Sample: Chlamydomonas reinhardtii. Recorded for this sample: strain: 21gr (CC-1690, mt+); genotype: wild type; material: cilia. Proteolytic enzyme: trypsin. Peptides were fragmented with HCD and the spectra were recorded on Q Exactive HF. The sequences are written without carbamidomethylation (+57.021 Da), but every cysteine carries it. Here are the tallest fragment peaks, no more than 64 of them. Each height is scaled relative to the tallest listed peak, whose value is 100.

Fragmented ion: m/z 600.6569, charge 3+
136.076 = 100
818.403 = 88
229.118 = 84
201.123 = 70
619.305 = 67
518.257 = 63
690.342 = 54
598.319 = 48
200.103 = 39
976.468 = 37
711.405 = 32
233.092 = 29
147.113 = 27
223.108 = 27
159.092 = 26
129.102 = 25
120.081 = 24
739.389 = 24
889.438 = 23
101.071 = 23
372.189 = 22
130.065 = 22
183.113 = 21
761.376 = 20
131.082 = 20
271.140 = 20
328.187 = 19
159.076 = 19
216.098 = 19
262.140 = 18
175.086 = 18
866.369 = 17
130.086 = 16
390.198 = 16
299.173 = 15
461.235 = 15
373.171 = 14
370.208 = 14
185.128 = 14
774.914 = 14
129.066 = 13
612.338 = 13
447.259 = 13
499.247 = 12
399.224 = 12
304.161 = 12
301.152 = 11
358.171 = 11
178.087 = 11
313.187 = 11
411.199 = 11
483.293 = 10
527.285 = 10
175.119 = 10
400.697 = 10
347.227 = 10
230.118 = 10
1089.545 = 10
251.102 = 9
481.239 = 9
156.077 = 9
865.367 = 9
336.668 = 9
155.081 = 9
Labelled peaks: 147.113 [y1 +K]; 262.140 [y2 +D]; 390.198 [y3 +Q]; 461.235 [y4 +A]; 518.257 [y5 +G]; 619.305 [y6 +T]; 690.342 [y7 +A]; 761.376 [y8 +A]; 818.403 [y9 +G]; 889.438 [y10 +A]; 976.468 [y11 +S]; 1089.545 [y12 +L]; 229.118 [b2 +VE]; 328.187 [b3 +V]; 399.224 [b4 +A]; 527.285 [b5 +Q]; 598.319 [b6 +A]; 711.405 [b7 +L]; 129.102 [y1-H2O]; 130.086 [y1-NH3]; 372.189 [y3-H2O]; 373.171 [y3-NH3]; 301.152 [y6-H2O++]; 336.668 [y7-H2O++]; 400.697 [y9-H2O++]; 201.123 [a2]; 129.066 [internal-AG]; 131.082 [internal-SA-CO]; 159.076 [internal-SA]; 185.128 [internal-AL]; 200.103 [internal-AQ]; 216.098 [internal-SAG]; 271.140 [internal-AQA]; 299.173 [internal-VAQ]; 313.187 [internal-QAL]; 358.171 [internal-TGAQ]; 370.208 [internal-VAQA]; 101.071 [immonium Q]
Best hit: VEVAQALLSAGAATGAQDK (99%)
Share of listed intensity explained: 68% | Backbone bonds with an ion: 17 of 18 | From protein: Uncharacterized protein (CHLRE_17g735350v5, A0A2K3CRC2)